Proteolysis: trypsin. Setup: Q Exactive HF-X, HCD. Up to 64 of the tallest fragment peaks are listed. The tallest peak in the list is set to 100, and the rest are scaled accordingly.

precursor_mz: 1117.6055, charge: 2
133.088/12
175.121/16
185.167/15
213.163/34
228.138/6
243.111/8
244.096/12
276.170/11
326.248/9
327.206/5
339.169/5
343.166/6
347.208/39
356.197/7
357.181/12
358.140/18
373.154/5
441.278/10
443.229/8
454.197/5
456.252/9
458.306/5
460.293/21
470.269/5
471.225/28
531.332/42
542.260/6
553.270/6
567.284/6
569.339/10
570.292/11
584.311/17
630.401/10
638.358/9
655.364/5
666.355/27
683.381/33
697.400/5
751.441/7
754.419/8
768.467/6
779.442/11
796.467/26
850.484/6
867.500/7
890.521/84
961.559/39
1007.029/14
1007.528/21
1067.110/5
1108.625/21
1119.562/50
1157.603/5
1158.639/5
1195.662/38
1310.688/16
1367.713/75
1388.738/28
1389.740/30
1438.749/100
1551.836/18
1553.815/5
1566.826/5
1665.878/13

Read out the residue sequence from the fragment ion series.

With a charge of 2+, the precursor at m/z 1117.6055 amounts to 2233.196 Da as a neutral molecule.

y series, read from the C-terminus, beginning at water plus a proton (19.018):
y1 175.121: +156.103 = R
y2 276.170: +101.049 = T
y3 347.208: +71.038 = A
y4 460.293: +113.085 = L/I
y5 531.332: +71.039 = A
y6 630.401: +99.069 = V
y8 890.521: +260.120 = a gap, perhaps L/I + M(+15.99), or P + Y
y9 961.559: +71.038 = A
y10 1108.625: +147.066 = F
y11 1195.662: +87.037 = S
y12 1310.688: +115.026 = D
y13 1367.713: +57.025 = G
y14 1438.749: +71.036 = A
y15 1551.836: +113.087 = L/I
y16 1665.878: +114.042 = N
From the last y ion to the intact peptide (MH+): 568.33 = a stretch that the mass alone does not identify

b series, read from the N-terminus, beginning at a proton (1.007):
b2 213.163: +212.156 = a gap, perhaps L/I + V
b3 326.248: +113.085 = L/I
b4 441.278: +115.030 = D
b5 569.339: +128.061 = Q
b6 683.381: +114.042 = N
b7 796.467: +113.086 = L/I
b8 867.500: +71.033 = A

So far the sequence reads <212.156>LDQNLAGDSFA<260.120>VALATR, with masses in place of the unread parts. L stands for leucine or isoleucine, which have the same mass.

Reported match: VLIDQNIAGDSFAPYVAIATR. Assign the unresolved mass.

VL accounts for the 212.156 gap (calc. 212.152).
PY accounts for the 260.120 gap (calc. 260.116).
The peptide's calculated mass is 2233.174 Da.

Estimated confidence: firm
Peak labels:
1438.749  y14
890.521  y8
1367.713  y13
531.332  y5
961.559  y9
347.208  y3
1195.662  y11
213.163  b2
683.381  b6
471.225  internal IDQN
666.355  b6-17
796.467  b7
1108.625  y10
460.293  y4
1551.836  y15
358.140  internal DQN
1310.688  y12
175.121  y1
185.167  a2
1665.878  y16
244.096  internal DQ
357.181  internal IDQ
276.170  y2
779.442  b7-17
569.339  b5
630.401  y6
441.278  b4
326.248  b3
243.111  internal QN
867.500  b8
356.197  internal QNI
228.138  internal NI
850.484  b8-17
768.467  a7
470.269  internal LIDQ